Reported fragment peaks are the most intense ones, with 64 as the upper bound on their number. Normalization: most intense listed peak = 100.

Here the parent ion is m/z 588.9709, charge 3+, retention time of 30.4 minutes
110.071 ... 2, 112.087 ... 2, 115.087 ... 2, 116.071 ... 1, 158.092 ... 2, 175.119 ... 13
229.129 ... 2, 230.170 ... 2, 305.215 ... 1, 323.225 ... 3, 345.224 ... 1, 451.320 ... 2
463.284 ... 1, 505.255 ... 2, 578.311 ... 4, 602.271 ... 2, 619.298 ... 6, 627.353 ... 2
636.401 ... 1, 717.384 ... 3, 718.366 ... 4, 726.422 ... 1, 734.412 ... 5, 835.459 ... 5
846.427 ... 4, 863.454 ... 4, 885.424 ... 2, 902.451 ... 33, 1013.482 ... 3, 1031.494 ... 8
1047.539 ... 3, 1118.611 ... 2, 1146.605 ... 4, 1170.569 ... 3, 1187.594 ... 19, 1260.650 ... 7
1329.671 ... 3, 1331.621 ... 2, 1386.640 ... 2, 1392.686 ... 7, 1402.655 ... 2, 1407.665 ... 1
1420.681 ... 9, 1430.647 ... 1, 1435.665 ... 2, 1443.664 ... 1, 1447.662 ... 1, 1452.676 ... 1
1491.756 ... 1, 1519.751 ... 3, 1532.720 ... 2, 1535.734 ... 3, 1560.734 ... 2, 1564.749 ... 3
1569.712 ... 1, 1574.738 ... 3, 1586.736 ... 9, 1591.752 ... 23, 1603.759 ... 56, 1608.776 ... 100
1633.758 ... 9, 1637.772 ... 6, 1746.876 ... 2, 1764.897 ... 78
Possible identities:
1. [TMTpro]-GTDREPSVNC[Carbamidomethyl]VAR | almost certain, 99%
Chemical formula: C65[13C]7H122N22[15N]2O25S
Monoisotopic mass: 1763.8909 Da
Precursor mass error: -0.0 ppm
Intensity explained: 49%
Annotated peaks:
- 112.087: R-NH3 immonium
- 158.092: y1-NH3
- 175.119: y1
- 229.129: y2-NH3
- 305.215: whole tag
- 345.224: y3
- 463.284: b2
- 505.255: y4
- 578.311: b3
- 602.271: y5-NH3
- 619.298: y5
- 717.384: b4-NH3
- 718.366: y6
- 734.412: b4
- 835.459: a5
- 846.427: b5-NH3
- 863.454: b5
- 885.424: y8-NH3
- 902.451: y8
- 1013.482: y9-H2O
- 1031.494: y9
- 1047.539: b7
- 1118.611: a8
- 1146.605: b8
- 1170.569: y10-NH3
- 1187.594: y10
- 1260.650: b9
- 1386.640: y12-NH3
- 1392.686: a10
- 1420.681: b10
- 1491.756: a11
- 1519.751: b11
- 1764.897: p

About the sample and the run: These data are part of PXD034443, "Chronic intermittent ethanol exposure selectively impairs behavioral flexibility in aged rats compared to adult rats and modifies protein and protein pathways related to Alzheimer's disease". The sample analysed here came from Rattus norvegicus. Experimental condition: material: hippocampus; time: young adult (8 weeks old at start); tmt mix: ethanol gavage and water gavage rats; fraction: 12. The protease used was trypsin. Tandem mass spectra were obtained on Q Exactive HF.